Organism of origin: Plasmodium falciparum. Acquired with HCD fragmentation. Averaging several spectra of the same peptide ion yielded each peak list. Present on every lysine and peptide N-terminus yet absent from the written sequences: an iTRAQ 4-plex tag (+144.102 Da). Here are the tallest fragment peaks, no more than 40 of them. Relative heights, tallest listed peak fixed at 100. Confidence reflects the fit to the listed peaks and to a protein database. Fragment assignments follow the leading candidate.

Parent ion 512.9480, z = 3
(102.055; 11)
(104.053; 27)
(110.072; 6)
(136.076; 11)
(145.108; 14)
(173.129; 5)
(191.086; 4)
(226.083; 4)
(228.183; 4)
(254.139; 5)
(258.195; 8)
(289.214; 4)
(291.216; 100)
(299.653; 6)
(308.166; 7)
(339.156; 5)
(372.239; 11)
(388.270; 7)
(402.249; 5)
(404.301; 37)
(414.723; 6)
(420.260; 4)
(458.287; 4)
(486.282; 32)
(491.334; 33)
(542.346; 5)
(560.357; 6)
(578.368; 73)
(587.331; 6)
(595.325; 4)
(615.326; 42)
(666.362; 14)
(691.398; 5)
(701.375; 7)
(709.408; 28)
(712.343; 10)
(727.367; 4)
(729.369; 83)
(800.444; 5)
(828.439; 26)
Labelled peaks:
mz,ion
102.055,imm. E
104.053,imm. M
145.108,intact tag
258.195,b1
291.216,y1
372.239,b2
404.301,y2
458.287,a3
486.282,b3
491.334,y3
560.357,y4-H2O
578.368,y4
587.331,a4
615.326,b4
691.398,y5-H2O
701.375,a5
709.408,y5
712.343,b5-NH3
729.369,b5
800.444,a6
828.439,b6
Sequences that fit:
1. LNNENVMSSLK [near certain]
Modified residues: only the fixed ones
Elemental formula: C59[13C]6H113N17[15N]2O21S